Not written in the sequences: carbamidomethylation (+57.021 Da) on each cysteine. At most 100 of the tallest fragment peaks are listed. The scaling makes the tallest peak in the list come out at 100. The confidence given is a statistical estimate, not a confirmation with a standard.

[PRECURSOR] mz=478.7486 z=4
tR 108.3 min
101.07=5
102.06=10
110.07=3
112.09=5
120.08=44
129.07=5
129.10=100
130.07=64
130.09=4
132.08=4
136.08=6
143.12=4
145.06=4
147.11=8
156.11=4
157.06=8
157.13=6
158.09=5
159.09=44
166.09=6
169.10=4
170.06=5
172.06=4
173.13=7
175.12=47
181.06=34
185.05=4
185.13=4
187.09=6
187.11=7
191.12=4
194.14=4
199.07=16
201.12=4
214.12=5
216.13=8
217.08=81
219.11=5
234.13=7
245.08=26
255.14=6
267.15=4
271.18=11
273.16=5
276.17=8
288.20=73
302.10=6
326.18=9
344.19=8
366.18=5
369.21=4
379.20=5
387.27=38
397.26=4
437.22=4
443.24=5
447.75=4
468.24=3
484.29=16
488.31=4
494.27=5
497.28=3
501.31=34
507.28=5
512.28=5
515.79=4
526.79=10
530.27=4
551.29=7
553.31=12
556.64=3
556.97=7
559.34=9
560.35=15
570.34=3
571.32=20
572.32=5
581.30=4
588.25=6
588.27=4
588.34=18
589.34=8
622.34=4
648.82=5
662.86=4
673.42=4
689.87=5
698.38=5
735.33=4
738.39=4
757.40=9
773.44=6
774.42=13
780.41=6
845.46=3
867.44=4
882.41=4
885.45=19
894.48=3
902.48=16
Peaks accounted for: 175.12 (y1 +R), 288.20 (y2 +L), 387.27 (y3 +V), 194.14 (y3(2+)), 501.31 (y4 +N), 588.34 (y5 +S), 774.42 (y6 +W), 845.46 (y7 +A), 902.48 (y8 +G), 515.79 (y9(2+) +K), 344.19 (y9(3+)), 662.86 (y11(2+) +FF), 698.38 (y12(2+) +A), 556.64 (y15(3+) +GSK), 245.08 (b2 +DE), 302.10 (b3 +G), 735.33 (b7), 882.41 (b8 +F), 158.09 (y1-NH3), 271.18 (y2-NH3), 484.29 (y4-NH3), 570.34 (y5-H2O), 571.32 (y5-NH3), 757.40 (y6-NH3), 379.20 (y6-NH3(2+)), 885.45 (y8-NH3), 507.28 (y9-NH3(2+)), 689.87 (y12-NH3(2+)), 217.08 (a2), 101.07 (int(GA-CO)), 129.07 (int(GA)), 145.06 (int(GS)), 191.12 (int(AF-CO)), 214.12 (int(NV)), 216.13 (int(SK)), 219.11 (int(AF)), 255.14 (int(GSK-H2O)), 273.16 (int(GSK)), 276.17 (int(FK)), 366.18 (int(AFF)), 443.24 (int(KGAW)), 102.06 (imm. E), 112.09 (imm. R-NH3), 120.08 (imm. F), 159.09 (imm. W)
Leading candidate: DEGSKAFFKGAWSNVLR (0.99)
Elemental formula: C87H130N24O25
Precursor mass error: +0.7 ppm
Intensity explained: 57%
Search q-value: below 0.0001
Neutral mass: 1910.965 Da
Stretches of unproven order: D1-E2, S4-K5

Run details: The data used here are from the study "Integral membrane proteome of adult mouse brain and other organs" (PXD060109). Organism of origin: Mus musculus. Conditions of this sample: genotype: wild type; material: spleen; extract: integral membrane fraction (carbonate-extracted); time: adult. Digestion: trypsin.